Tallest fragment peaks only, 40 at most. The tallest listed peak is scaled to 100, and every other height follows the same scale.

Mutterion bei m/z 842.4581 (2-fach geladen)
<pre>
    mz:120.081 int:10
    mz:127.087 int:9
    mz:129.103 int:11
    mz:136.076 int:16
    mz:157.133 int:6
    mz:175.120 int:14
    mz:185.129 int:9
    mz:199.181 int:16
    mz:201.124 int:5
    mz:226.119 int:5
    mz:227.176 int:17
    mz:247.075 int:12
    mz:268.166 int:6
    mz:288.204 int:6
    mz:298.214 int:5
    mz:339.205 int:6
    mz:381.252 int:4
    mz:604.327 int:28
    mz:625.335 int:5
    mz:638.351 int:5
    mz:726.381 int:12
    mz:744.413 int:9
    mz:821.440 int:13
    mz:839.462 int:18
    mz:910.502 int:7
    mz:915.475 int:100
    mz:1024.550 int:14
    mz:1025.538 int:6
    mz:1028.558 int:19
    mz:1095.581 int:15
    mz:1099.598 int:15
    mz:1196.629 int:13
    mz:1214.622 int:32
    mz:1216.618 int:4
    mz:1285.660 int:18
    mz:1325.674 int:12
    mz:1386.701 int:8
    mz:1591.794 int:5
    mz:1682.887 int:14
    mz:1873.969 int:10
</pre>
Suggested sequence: ILATAN[Deamidated]AIPVDGLC[Carbamidomethyl]VR (0.99)
Mods: deamidation on N6 and carbamidomethylation on C14; Chemical formula: C73H126N20O23S; Calculated mass: 1682.9025 Da; Error: -0.5 ppm; Intensity explained: 55%; Bonds covered: 9 of 15; Protein's organism: Enterobacter cloacae; Measured neutral mass: 1682.902 Da; Stretches of unproven order: P9-D11, G12-V15
Peak assignments:
<pre>
    mz:120.081 int:10 unassigned
    mz:127.087 int:9 unassigned
    mz:129.103 int:11 unassigned
    mz:136.076 int:16 unassigned
    mz:157.133 int:6 int LA-CO
    mz:175.120 int:14 y1+
    mz:185.129 int:9 int LA
    mz:199.181 int:16 a2+
    mz:201.124 int:5 unassigned
    mz:226.119 int:5 unassigned
    mz:227.176 int:17 b2+
    mz:247.075 int:12 unassigned
    mz:268.166 int:6 unassigned
    mz:288.204 int:6 unassigned
    mz:298.214 int:5 b3+
    mz:339.205 int:6 unassigned
    mz:381.252 int:4 b4-H2O+
    mz:604.327 int:28 y5+
    mz:625.335 int:5 unassigned
    mz:638.351 int:5 b7-H2O+
    mz:726.381 int:12 unassigned
    mz:744.413 int:9 unassigned
    mz:821.440 int:13 unassigned
    mz:839.462 int:18 unassigned
    mz:910.502 int:7 unassigned
    mz:915.475 int:100 y8+
    mz:1024.550 int:14 unassigned
    mz:1025.538 int:6 unassigned
    mz:1028.558 int:19 y9+
    mz:1095.581 int:15 unassigned
    mz:1099.598 int:15 y10+
    mz:1196.629 int:13 unassigned
    mz:1214.622 int:32 y11+
    mz:1216.618 int:4 unassigned
    mz:1285.660 int:18 y12+
    mz:1325.674 int:12 unassigned
    mz:1386.701 int:8 y13+
    mz:1591.794 int:5 unassigned
    mz:1682.887 int:14 unassigned
    mz:1873.969 int:10 unassigned
</pre>

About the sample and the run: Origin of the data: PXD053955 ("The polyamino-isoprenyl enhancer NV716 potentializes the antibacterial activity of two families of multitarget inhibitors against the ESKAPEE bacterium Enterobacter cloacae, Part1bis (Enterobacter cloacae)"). The origin of the sample is Enterobacter cloacae. Conditions of this sample: strain: ATCC 23355; material: cell lysate; extract: streptavidin enrichment of click-labelled proteins. The proteins underwent trypsin digestion. The instrument in this experiment was Q Exactive Plus. Fragments with a clear isotope pattern were recalculated as singly charged ions.